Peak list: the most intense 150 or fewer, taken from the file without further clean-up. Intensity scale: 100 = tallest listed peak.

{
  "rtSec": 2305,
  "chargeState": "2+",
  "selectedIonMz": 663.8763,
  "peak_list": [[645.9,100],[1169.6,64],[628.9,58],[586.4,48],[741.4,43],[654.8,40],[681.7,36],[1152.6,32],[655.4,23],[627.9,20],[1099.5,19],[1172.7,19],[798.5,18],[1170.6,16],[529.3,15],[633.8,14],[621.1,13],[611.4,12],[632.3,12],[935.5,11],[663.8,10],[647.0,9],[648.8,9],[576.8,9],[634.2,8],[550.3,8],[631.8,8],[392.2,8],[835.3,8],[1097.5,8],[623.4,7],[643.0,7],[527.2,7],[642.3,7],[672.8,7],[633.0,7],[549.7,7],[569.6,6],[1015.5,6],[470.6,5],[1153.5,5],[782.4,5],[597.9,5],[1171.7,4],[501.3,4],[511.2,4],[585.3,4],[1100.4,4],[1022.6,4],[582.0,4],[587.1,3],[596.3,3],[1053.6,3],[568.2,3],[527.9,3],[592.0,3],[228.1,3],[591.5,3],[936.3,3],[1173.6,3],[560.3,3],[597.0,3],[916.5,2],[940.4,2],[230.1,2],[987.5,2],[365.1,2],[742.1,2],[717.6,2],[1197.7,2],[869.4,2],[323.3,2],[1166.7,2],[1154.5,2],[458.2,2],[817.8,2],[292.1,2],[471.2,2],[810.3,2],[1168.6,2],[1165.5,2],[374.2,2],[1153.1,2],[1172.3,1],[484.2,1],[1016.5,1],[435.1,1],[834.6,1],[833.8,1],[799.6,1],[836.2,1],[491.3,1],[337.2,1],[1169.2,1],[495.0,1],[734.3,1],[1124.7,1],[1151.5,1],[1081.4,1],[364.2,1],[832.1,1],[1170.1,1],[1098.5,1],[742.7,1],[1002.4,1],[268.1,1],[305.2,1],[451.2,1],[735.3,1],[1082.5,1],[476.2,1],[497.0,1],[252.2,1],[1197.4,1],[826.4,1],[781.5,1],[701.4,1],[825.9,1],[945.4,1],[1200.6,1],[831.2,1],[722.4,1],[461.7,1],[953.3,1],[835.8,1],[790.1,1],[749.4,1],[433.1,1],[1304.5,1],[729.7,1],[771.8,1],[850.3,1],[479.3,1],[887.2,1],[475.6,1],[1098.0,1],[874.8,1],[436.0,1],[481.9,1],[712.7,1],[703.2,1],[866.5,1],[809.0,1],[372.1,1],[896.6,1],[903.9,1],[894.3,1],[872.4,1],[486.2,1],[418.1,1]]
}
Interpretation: [TMTpro]-SHPDQALVR (confident)
Formula: C51[13C]7H96N16[15N]2O17; Theoretical neutral mass: 1325.7376 Da; Mass error: +0.3 ppm; Bonds covered: 6 of 8; From protein: Uncharacterized protein (KY5_1257, A0A291Q445); Neutral mass: 1325.738 Da; Order not fixed by the main ion series: P3-D4, Q5-A6
Assignments: 586.4 y5, 741.4 b4, 654.8 precursor-H2O++, 1152.6 b8, 798.5 y7, 529.3 b2, 935.5 y8, 576.8 b8++, 392.2 b1, 501.3 a2, 511.2 b2-H2O, 1053.6 b7, 936.3 y8 isotope, 940.4 b6, 799.6 y7 isotope

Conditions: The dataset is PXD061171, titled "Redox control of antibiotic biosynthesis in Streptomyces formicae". This one is from Streptomyces formicae. Proteins were cut into peptides with trypsin. These are CID spectra acquired on Orbitrap Eclipse. Fragments were measured at unit resolution, so match them within 0.5 m/z.